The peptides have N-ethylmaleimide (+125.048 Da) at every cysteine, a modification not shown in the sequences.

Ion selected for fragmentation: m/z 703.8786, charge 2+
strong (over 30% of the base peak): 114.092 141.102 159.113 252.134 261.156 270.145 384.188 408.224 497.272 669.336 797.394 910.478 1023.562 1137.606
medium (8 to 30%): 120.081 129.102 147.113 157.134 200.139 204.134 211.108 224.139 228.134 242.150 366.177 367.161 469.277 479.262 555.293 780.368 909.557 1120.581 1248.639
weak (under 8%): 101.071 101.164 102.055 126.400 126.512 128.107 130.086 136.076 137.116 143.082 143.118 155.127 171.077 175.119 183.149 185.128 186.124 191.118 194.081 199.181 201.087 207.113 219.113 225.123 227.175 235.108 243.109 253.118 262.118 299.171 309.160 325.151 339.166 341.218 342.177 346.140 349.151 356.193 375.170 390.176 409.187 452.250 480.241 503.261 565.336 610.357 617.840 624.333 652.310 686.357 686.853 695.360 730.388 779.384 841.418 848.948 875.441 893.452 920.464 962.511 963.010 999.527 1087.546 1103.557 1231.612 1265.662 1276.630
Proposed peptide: [Acetyl]-VQNLLQNFFGGK (toss-up)
Fragment assignments: 114.092 a1+, 1137.606 y10+, 910.478 y8+, 384.188 b3+, 270.145 b2+, 252.134 b2-H2O+, 797.394 y7+, 669.336 y6+, 261.156 y3+, 1023.562 y9+, 497.272 b4+, 408.224 y4+, 242.150 a2+, 780.368 y7-NH3+, 366.177 b3-H2O+, 555.293 y5+, 120.081 imm F, 1120.581 y10-NH3+, 228.134 NL internal, 367.161 b3-NH3+, 1248.639 y11-NH3+, 204.134 y2+, 479.262 b4-H2O+, 200.139 NL-CO internal, 469.277 a4+, 129.102 y1-H2O+, 147.113 y1+, 101.071 imm Q, 243.109 QN internal, 610.357 b5+, 480.241 b4-NH3+, 695.360 parent-NH3++, 999.527 b8+, 1265.662 y11+, 356.193 a3+, 130.086 y1-NH3+, 341.218 NLL internal, 893.452 y8-NH3+, 652.310 y6-NH3+, 199.181 LL-CO internal, 227.175 LL internal, 390.176 QNF internal, 253.118 b2-NH3+, 186.124 y2-H2O+, 503.261 LQNF internal, 409.187 NFF internal, 262.118 NF internal

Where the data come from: organism=Drosophila melanogaster. The sample: strain: S2R+; material: cells; silac mix: Hakai knockdown (heavy) vs lacZ control knockdown (light), forward. Protein digestion was performed with trypsin. The measurements used Q Exactive Plus as the mass spectrometer and HCD for fragmentation.